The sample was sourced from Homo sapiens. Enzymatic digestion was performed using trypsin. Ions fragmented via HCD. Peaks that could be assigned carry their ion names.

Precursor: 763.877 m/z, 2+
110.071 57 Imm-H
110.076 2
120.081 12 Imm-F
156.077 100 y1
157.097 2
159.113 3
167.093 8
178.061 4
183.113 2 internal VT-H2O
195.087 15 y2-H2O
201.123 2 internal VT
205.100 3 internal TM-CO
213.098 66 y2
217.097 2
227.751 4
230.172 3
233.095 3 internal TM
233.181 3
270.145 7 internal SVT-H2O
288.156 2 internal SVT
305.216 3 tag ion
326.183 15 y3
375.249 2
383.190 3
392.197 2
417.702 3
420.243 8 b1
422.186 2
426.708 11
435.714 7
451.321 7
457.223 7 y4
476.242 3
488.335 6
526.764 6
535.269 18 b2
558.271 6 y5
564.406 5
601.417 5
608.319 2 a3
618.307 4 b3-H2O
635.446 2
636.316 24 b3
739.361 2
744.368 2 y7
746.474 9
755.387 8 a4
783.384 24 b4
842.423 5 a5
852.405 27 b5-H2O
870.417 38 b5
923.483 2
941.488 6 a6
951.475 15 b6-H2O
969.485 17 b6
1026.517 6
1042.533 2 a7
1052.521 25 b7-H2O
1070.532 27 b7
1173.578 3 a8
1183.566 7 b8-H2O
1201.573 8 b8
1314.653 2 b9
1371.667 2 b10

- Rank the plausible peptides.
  {"(+304.21)-DDTFSVTMLGH": "99%"}

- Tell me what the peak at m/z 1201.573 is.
  m/z 1201.573 is b8: the first 8 residues (DDTFSVTM), charge 1+.

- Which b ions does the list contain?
  b1, b2, b3, b4, b5, b6, b7, b8, b9 and b10.

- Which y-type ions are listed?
  y1, y2, y3, y4, y5 and y7.